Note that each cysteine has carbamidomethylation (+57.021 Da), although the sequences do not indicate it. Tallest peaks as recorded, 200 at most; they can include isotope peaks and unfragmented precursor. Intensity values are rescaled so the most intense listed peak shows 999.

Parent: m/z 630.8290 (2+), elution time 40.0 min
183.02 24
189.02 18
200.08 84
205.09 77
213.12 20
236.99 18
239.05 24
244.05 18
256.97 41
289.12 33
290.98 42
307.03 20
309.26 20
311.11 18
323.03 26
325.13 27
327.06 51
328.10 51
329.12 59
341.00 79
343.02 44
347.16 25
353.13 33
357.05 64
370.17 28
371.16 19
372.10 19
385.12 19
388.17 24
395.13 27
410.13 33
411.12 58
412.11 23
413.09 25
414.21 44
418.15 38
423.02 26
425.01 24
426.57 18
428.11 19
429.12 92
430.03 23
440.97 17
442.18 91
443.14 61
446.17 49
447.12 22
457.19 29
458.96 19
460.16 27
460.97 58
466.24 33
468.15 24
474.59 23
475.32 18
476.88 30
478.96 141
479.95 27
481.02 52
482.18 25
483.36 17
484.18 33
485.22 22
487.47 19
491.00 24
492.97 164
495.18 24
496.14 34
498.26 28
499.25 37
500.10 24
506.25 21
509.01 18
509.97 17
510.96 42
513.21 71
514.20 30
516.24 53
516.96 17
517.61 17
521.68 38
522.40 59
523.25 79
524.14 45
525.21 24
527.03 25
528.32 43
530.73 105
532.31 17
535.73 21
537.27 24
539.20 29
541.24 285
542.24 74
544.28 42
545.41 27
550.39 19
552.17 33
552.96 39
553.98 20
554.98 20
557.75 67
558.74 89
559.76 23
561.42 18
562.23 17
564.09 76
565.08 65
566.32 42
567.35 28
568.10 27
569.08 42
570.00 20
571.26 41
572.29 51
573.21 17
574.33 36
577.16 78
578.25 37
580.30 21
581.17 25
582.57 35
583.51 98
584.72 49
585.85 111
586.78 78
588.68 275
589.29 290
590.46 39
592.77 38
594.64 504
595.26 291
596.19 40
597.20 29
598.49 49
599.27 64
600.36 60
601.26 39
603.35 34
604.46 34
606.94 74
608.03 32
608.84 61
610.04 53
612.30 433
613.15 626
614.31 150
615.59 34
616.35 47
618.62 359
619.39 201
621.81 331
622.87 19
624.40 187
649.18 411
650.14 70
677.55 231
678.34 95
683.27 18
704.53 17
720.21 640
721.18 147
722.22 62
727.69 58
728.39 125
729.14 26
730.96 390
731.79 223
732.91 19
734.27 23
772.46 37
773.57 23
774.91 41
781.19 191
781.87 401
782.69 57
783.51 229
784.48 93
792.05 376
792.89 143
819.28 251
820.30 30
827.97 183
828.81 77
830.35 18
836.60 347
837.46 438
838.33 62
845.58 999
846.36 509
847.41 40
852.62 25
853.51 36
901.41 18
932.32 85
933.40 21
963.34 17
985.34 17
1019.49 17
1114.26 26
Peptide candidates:
- LSQLVAPEM(ox)EK (confidence 98%)
Mods: oxidation on M9 | Molecular formula: C54H93N13O19S | Intensity explained: 21% | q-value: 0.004 | Species: Escherichia coli | Residues whose order the peaks leave open: L1-S2, M9-K11
Marked peaks: 183.02 b2-H2O, 329.12 b3, 414.21 a4, 423.02 y3, 442.18 b4, 523.25 b5-H2O, 530.73 y9(2+), 541.24 b5, 542.24 b5+i, 552.17 y4, 595.26 b6-NH3, 596.19 b6-NH3+i, 612.30 b6, 621.81 parent-H2O(2+), 649.18 y5, 650.14 y5+i, 720.21 y6, 721.18 y6+i, 819.28 y7, 932.32 y8, 933.40 y8+i

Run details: Species of origin: Escherichia coli. The study asks how formylation or acetylation of initiator methionines affects their oxidation and their enzymatic reduction by methionine sulfoxide reductases. These two runs appear to be in vitro assays of a formylated MobB N-terminal substrate reduced by MsrA or by MsrB. Sample conditions: method: C18 nanoLC, Orbitrap Fusion Lumos, positive mode, DDA CID. Peptides were produced with trypsin as the protease. Fragment ions were generated by CID. Fragment m/z values are accurate only to about 0.5.